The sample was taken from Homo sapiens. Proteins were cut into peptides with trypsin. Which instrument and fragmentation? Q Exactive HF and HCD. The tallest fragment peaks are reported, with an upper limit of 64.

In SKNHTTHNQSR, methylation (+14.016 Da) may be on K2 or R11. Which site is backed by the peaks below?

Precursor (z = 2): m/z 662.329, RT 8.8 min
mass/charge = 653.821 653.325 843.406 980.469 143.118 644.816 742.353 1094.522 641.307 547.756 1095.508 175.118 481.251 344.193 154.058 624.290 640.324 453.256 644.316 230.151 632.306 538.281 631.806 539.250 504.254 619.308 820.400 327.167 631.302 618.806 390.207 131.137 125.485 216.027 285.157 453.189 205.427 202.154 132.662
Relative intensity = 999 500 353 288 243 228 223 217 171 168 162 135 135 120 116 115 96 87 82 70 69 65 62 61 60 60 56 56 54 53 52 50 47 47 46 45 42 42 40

Putting the modification on K2 matches y6 at 742.353, y7 at 843.406 and y8 at 980.469; putting it on R11 does not. Result: site K2, SK[Methyl]NHTTHNQSR.

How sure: 0.90
Annotation:
ion	m/z
prec-17(2+)	653.82
prec-18(2+)	653.33
y7	843.41
y8	980.47
y6	742.35
y9	1094.52
y5	641.31
y9(2+)	547.76
y1	175.12
b4	481.25
b3	344.19
y5-17	624.29
a4	453.26
b2	230.15
y9-17(2+)	539.25
y4	504.25
y10(2+) iso1	619.31
b7	820.40
b3-17	327.17
y10(2+)	618.81
y3	390.21
a2	202.15